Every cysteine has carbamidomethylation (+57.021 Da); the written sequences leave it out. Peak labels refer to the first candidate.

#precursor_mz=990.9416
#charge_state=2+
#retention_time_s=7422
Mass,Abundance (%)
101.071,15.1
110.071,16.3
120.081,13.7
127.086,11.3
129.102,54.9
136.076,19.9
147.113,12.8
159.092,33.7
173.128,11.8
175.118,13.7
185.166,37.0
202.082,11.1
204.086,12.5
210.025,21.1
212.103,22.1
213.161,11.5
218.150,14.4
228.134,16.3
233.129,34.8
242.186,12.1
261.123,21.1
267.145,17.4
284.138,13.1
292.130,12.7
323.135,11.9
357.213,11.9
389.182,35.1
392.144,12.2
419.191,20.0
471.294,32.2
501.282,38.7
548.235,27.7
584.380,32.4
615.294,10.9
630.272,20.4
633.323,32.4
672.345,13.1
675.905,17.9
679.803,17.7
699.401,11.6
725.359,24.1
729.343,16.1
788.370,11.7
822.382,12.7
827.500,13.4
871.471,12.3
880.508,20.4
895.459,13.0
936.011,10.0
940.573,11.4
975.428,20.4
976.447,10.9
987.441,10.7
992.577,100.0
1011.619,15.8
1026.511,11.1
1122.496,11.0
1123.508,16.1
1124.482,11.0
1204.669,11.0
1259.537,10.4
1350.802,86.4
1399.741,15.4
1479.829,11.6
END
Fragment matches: 147.113 = y1; 218.150 = y2; 501.282 = y4; 672.345 = y6; 975.428 = y9; 1122.496 = y10; 212.103 = b3; 129.102 = y1-H2O; 127.086 = a2; 101.071 = Imm-Q; 120.081 = Imm-F; 159.092 = Imm-W
Ranked matches: {"GPGMQM[Oxidation]AGIFGMDGNPWAK": "leaning, 80%", "GPGM[Oxidation]QMAGIFGMDGNPWAK": "doubtful, 10%"}
From protein: Profilin (DPMN_127932, A0A9D4GZW4)
Measured neutral mass: 1979.869 Da

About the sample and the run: The analysed material came from Dreissena rostriformis bugensis. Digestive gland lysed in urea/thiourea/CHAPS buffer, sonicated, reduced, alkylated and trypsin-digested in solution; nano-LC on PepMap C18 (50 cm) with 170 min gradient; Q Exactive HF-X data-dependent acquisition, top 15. Sample conditions: material: digestive gland. Enzymatic digestion was performed using trypsin. These spectra were measured on Q Exactive HF-X.